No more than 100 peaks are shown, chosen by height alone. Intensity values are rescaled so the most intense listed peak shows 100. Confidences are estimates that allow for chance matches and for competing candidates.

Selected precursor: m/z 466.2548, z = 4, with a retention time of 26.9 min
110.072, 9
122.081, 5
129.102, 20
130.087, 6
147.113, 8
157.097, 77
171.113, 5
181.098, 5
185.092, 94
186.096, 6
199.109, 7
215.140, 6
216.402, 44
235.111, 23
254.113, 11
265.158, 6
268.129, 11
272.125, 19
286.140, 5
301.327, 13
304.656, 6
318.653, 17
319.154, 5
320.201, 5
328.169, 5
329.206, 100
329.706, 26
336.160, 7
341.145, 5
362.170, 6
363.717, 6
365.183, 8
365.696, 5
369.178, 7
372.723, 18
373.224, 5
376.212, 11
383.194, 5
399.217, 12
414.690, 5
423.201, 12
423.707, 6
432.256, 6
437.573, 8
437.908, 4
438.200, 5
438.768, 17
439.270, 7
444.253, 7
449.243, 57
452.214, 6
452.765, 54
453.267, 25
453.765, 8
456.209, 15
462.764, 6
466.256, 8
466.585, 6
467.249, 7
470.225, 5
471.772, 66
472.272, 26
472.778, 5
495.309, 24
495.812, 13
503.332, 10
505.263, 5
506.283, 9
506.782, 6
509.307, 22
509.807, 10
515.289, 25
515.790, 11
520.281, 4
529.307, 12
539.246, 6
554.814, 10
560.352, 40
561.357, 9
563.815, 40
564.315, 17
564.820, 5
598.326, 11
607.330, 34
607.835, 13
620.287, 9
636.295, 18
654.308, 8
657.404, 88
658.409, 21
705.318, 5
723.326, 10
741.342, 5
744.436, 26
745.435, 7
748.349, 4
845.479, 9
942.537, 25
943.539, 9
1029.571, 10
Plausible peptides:
* LGRRNGLHLPQDTQEK (strong, 90%)
Modified residues: none
Formula: C78H132N28O25
Mass error: -0.9 ppm
Matched intensity: 14%
Bond coverage: 7 of 15
Source protein: Thimet oligopeptidase (Thop1, Q8C1A5)
Location: 148-163
Taxon: Mus musculus
Precursor neutral mass: 1860.990 Da
Order not shown by the fragments: L1-G2, R3-H8, T13-E15
Assignments: 147.113 y(1) +K, 505.263 y(4) +TQE, 620.287 y(5) +D, 748.349 y(6) +Q, 423.201 y(7)^2 +P, 171.113 b(2) +LG, 452.765 b(8)^2, 509.307 b(9)^2 +L, 129.102 y(1)-H2O, 130.087 y(1)-NH3, 414.690 y(7)-NH3^2, 444.253 b(8)-NH3^2, 466.256 prec^4, 110.072 imm H, 453.267 b(8)^2 isotope, 453.765 b(8)^2 2nd isotope, 509.807 b(9)^2 isotope
Likely also present: SPSPSPTSPGSLRK/3 at m/z 466.58, with 185.092 b(2), 272.125 b(3), 369.178 b(4), 456.209 b(5), 503.332 y(4), 560.352 y(5), 654.308 b(7), 657.404 y(6), 741.342 b(8), 744.436 y(7), 942.537 y(9), 1029.571 y(10)

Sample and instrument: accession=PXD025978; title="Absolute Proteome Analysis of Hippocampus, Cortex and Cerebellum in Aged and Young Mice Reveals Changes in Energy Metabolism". Sample source (organism): Mus musculus. Sample conditions: strain: C57BL/10J; extract: SDS lysate, MED FASP LysC and trypsin digest. The digestion used trypsin. Spectra were acquired by HCD fragmentation; the instrument was Q Exactive HF.